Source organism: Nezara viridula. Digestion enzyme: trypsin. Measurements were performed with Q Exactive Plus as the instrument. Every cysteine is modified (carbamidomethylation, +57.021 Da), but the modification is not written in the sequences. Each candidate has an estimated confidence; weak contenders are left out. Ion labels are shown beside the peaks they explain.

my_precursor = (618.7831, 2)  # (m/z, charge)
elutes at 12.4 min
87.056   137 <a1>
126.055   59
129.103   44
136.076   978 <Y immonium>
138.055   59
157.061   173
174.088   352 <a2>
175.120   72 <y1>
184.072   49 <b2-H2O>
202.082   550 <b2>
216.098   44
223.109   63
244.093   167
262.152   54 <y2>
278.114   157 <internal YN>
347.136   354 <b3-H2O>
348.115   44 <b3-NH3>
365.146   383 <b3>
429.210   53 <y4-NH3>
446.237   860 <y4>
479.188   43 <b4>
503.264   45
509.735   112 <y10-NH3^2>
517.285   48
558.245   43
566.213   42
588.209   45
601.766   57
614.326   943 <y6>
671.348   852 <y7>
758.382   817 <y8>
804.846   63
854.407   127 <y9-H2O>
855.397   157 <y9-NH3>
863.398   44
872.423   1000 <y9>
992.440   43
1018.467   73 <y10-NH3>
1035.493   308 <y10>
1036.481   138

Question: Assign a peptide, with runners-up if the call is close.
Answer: NSYNSGPAPSSR
Confidence: 99%

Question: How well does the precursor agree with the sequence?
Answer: By calculation the m/z is 618.7838, which means an error of -1.2 ppm.

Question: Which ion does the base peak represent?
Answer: m/z 872.423 is identified as y9, representing the last 9 residues (NSGPAPSSR), charge 1+.

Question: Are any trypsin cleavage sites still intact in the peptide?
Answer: None.